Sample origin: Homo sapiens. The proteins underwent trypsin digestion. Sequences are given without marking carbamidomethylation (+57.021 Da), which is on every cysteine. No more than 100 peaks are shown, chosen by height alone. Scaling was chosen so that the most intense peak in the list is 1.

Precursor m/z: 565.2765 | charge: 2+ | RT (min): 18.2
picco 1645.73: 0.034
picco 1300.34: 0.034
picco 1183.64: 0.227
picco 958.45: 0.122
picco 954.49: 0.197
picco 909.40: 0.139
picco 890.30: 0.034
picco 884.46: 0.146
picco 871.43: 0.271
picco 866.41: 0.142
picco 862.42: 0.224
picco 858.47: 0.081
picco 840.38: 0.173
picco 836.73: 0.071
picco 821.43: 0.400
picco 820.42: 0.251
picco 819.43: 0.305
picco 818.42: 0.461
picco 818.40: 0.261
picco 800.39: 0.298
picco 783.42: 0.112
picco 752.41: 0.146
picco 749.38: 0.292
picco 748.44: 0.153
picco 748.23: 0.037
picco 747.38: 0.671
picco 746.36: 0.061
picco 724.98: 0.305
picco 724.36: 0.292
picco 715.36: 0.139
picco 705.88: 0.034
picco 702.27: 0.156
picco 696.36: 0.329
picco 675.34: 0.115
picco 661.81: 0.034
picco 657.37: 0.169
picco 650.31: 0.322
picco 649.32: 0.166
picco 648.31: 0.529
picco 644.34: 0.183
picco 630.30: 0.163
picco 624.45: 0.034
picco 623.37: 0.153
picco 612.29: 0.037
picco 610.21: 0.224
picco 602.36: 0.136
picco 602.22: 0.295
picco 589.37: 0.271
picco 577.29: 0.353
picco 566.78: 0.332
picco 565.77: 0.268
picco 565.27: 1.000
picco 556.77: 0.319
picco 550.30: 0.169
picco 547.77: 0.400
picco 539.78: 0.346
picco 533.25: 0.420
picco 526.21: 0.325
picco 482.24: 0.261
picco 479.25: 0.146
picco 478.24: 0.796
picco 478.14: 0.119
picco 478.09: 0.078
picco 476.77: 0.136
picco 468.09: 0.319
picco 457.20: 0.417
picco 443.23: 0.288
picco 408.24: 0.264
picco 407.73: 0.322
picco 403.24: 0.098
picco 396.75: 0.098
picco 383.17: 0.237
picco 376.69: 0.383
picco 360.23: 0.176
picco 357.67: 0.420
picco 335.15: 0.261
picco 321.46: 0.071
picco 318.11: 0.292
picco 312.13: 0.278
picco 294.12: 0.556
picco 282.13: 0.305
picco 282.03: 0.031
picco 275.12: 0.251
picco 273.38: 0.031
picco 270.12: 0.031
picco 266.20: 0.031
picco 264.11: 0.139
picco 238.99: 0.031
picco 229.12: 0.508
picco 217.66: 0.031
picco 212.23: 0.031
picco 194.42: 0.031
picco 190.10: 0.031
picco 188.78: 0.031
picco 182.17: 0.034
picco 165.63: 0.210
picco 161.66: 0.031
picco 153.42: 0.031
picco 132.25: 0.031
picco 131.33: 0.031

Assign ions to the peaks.
294.12,b3-18
312.13,b3
335.15,y2
383.17,b4
478.24,y8^2+
482.24,b5
556.77,p-17^2+
565.27,p^2+
565.77,p^2+ isotope
630.30,y5-18
648.31,y5
724.36,b7
747.38,y6
818.42,y7
819.43,y7 isotope

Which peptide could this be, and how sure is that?
#1 SSHAVELACR [almost certain]

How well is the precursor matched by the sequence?
The m/z calculates to 565.2746, so the error is +3.4 ppm.

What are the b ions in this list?
b3, b4, b5 and b7.

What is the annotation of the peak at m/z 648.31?
m/z: 648.31 | Ion: y5 | Description: the last 5 residues (ELACR), charge 1+

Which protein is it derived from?
Ataxin-10 (ATXN10, Q9UBB4), residues 57 to 66.